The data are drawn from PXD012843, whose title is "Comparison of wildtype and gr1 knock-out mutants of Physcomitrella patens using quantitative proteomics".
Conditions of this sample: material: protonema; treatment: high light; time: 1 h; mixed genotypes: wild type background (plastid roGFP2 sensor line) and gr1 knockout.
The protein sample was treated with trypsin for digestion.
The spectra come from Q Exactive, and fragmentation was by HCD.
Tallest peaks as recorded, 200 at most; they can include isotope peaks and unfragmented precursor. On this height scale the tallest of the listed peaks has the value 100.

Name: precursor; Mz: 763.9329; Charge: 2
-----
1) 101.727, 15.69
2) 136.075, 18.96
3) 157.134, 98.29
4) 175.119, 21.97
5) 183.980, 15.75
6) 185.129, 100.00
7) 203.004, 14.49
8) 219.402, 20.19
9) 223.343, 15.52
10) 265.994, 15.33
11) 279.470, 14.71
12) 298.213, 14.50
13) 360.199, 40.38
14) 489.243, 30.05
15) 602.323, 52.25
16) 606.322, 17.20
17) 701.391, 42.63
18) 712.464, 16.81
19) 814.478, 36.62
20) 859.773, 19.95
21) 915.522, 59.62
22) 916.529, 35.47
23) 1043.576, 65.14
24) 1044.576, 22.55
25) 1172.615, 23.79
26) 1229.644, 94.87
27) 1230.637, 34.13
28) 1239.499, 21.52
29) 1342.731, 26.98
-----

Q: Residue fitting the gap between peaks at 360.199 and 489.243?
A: The gap comes to 129.044. The residue that fits is glutamate (E), residue mass 129.043.

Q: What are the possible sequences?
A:
1. AILGEGATLVLEGQR (high, 99%)

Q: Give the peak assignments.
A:
m/z 157.134: a2
m/z 175.119: y1
m/z 185.129: b2
m/z 298.213: b3
m/z 360.199: y3
m/z 489.243: y4
m/z 602.323: y5
m/z 606.322: y12-H2O²⁺
m/z 701.391: y6
m/z 814.478: y7
m/z 915.522: y8
m/z 916.529: y8 iso1
m/z 1043.576: y10
m/z 1044.576: y10 iso1
m/z 1172.615: y11
m/z 1229.644: y12
m/z 1230.637: y12 iso1
m/z 1342.731: y13

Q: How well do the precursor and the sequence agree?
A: The expected m/z is 763.9305, making the error +3.2 ppm.

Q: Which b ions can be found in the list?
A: b2 and b3.